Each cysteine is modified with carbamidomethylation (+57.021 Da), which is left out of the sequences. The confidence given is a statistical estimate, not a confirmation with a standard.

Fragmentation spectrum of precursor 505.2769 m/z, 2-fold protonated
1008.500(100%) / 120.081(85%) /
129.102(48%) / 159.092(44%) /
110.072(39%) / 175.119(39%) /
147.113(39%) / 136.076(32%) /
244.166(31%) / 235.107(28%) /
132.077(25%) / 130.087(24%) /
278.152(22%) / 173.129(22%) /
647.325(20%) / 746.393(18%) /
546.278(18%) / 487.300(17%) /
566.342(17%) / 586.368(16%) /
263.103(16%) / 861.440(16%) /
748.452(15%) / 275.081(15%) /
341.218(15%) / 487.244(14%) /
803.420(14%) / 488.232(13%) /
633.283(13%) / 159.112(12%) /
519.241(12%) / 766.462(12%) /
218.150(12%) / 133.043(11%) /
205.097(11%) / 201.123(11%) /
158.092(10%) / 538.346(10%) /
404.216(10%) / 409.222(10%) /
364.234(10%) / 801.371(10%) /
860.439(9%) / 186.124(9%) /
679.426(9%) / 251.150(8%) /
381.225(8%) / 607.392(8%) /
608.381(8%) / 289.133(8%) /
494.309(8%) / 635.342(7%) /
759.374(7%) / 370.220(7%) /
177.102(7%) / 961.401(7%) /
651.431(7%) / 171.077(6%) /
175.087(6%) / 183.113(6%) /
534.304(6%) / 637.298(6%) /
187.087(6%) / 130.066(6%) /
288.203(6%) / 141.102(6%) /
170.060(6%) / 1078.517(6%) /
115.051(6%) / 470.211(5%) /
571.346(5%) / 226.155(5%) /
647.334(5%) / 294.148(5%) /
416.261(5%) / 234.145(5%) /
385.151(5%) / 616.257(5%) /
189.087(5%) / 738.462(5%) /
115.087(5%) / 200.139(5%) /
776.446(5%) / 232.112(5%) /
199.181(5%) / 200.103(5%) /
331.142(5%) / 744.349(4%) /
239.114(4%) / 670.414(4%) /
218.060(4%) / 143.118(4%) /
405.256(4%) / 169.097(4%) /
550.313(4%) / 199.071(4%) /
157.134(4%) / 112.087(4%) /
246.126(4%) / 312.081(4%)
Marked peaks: {"y1": 147.113, "y2": 244.166, "y3": 381.225, "y4": 494.309, "y5": 607.392, "y1-H2O": 129.102, "y1-NH3": 130.087, "y2-H2O": 226.155, "y6-NH3": 776.446, "b2-H2O": 199.071, "b3-H2O": 385.151, "a2": 189.087, "imm H": 110.072, "imm W": 159.092}
Best candidate: ESWLLHPK (98%)
Chemical formula: C48H72N12O12; Calculated mass: 1008.5393 Da; Matched intensity: 21%; Bonds covered: 5 of 7; Protein match: Programmed cell death protein 2 (LOC126911920, A0A9R0E0W2); Position in protein: 16-23; Species: Spodoptera frugiperda; Neutral mass: 1008.539 Da; Residues the ladder does not order: E1-W3

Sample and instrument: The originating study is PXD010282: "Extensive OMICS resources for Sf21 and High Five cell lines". The study's record names Spodoptera frugiperda and Trichoplusia ni. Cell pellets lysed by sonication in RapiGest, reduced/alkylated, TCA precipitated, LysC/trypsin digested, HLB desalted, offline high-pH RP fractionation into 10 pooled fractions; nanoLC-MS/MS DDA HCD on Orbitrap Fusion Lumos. The proteins were cleaved with trypsin. Peaks come from MaxQuant's processed lists, in which most multiply charged fragments are given as 1+.